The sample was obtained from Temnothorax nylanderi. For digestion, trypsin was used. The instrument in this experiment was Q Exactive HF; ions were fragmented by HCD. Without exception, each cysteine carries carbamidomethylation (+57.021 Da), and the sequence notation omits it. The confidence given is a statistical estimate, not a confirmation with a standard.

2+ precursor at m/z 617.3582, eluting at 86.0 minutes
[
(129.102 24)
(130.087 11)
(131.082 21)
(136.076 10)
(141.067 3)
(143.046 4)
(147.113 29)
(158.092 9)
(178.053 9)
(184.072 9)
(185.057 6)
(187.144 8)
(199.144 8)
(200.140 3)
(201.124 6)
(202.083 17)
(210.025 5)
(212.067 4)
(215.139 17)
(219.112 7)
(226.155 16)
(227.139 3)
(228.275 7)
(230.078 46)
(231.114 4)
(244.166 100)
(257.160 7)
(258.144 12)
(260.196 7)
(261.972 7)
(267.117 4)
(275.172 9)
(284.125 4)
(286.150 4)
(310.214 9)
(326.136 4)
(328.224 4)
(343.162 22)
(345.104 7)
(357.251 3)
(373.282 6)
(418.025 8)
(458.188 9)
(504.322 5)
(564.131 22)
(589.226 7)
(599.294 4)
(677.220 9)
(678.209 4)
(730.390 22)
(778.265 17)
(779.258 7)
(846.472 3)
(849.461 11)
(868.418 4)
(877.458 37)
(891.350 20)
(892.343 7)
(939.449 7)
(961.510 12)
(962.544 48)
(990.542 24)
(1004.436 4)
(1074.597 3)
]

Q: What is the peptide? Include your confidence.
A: REPFSLFIPK
How sure: 90%
Also possible: n/a

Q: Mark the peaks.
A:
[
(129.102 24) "y1-H2O"
(130.087 11) "y1-NH3"
(131.082 21) "?"
(136.076 10) "?"
(141.067 3) "?"
(143.046 4) "?"
(147.113 29) "y1"
(158.092 9) "?"
(178.053 9) "?"
(184.072 9) "?"
(185.057 6) "?"
(187.144 8) "?"
(199.144 8) "?"
(200.140 3) "?"
(201.124 6) "?"
(202.083 17) "?"
(210.025 5) "?"
(212.067 4) "?"
(215.139 17) "?"
(219.112 7) "?"
(226.155 16) "y2-H2O"
(227.139 3) "y2-NH3"
(228.275 7) "?"
(230.078 46) "?"
(231.114 4) "?"
(244.166 100) "y2"
(257.160 7) "?"
(258.144 12) "?"
(260.196 7) "?"
(261.972 7) "?"
(267.117 4) "?"
(275.172 9) "?"
(284.125 4) "?"
(286.150 4) "b2"
(310.214 9) "?"
(326.136 4) "?"
(328.224 4) "?"
(343.162 22) "?"
(345.104 7) "?"
(357.251 3) "y3"
(373.282 6) "?"
(418.025 8) "?"
(458.188 9) "?"
(504.322 5) "y4"
(564.131 22) "?"
(589.226 7) "?"
(599.294 4) "b5-H2O"
(677.220 9) "?"
(678.209 4) "?"
(730.390 22) "b6"
(778.265 17) "?"
(779.258 7) "?"
(846.472 3) "?"
(849.461 11) "a7"
(868.418 4) "?"
(877.458 37) "b7"
(891.350 20) "?"
(892.343 7) "?"
(939.449 7) "?"
(961.510 12) "?"
(962.544 48) "a8"
(990.542 24) "b8"
(1004.436 4) "?"
(1074.597 3) "?"
]

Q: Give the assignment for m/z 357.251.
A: m/z 357.251, ion y3, the last 3 residues (IPK), charge 1+.